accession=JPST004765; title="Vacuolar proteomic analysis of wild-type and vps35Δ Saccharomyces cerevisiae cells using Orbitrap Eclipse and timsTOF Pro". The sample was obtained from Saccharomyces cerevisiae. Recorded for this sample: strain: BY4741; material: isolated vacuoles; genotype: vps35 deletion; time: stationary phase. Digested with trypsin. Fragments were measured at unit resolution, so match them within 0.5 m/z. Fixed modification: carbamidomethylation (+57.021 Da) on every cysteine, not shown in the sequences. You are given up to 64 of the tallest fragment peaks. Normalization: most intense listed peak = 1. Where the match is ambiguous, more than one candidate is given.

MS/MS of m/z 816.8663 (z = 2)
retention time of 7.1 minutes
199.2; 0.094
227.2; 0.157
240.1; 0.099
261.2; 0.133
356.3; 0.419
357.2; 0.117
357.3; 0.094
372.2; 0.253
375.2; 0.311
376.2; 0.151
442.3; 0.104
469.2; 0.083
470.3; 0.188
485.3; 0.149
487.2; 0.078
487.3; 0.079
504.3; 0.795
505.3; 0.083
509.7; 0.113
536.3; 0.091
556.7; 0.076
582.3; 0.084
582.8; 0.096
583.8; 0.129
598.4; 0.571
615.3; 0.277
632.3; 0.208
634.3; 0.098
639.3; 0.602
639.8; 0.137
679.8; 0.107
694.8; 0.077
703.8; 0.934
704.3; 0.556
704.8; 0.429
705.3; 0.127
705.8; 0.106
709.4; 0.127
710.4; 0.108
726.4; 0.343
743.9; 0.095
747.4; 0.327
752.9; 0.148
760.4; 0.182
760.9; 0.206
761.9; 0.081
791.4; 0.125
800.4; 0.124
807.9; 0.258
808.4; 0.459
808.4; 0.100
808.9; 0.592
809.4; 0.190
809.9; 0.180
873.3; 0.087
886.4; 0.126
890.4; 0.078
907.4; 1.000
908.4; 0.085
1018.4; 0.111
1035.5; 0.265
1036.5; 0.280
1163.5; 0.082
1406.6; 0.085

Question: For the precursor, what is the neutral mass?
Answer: M = (m/z − 1.00728) × 2 = 1631.718 Da.

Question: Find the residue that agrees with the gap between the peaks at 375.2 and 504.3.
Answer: Peak-to-peak difference 129.1; matches glutamate (E), residue mass 129.0.

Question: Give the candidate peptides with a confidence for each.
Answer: LIENQQCDQENNK (very strong, 99%)

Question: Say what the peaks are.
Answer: 199.2 (a2) | 227.2 (b2) | 261.2 (y2) | 356.3 (b3) | 375.2 (y3) | 442.3 (a4) | 470.3 (b4) | 487.3 (y4-NH3) | 504.3 (y4) | 505.3 (y4 M+1) | 582.3 (y9^2) | 598.4 (b5) | 615.3 (y5-NH3) | 632.3 (y5) | 639.3 (y10^2) | 694.8 (y11-H2O^2) | 703.8 (y11^2) | 709.4 (b6-NH3) | 726.4 (b6) | 747.4 (y6) | 760.4 (y12^2) | 807.9 (prec-H2O^2) | 886.4 (b7) | 890.4 (y7-NH3) | 907.4 (y7) | 908.4 (y7 M+1) | 1018.4 (y8-NH3) | 1035.5 (y8) | 1163.5 (y9) | 1406.6 (y11)